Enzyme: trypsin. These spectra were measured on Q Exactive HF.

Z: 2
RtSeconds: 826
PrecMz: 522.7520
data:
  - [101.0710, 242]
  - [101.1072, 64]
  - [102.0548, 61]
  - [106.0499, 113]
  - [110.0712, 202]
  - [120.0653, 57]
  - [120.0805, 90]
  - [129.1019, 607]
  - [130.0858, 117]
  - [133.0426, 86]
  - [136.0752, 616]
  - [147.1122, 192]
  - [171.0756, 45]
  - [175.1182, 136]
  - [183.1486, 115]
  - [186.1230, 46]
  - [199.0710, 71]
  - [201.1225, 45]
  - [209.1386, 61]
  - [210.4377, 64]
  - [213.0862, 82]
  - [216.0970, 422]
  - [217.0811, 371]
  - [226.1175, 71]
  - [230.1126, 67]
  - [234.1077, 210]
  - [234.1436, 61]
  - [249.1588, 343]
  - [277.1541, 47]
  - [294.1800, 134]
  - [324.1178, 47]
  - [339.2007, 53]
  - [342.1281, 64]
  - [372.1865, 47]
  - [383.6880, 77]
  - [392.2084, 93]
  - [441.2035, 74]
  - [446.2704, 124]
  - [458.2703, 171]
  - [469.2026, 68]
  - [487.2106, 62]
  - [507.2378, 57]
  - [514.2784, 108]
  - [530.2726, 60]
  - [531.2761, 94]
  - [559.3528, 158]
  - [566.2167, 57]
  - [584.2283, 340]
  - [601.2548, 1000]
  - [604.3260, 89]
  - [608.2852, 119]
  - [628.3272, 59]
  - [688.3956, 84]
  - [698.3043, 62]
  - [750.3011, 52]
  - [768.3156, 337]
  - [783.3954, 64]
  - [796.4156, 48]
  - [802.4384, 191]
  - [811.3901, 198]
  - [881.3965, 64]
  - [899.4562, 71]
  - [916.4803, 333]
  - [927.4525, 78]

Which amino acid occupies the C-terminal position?
Serine, i.e. S.

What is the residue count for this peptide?
Peptide length = 9 residues.

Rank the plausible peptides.
KQDDNPIQS
Posterior probability: 99%

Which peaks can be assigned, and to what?
imm(Q) 101.0710 | a1 101.1072 | y1 106.0499 | y2-H2O 216.0970 | y2-NH3 217.0811 | y2 234.1077 | int(PIQ) 339.2007 | b3 372.1865 | b4-H2O 469.2026 | b4 487.2106 | b5-NH3 584.2283 | b5 601.2548 | b6 698.3043 | a7 783.3954 | b7 811.3901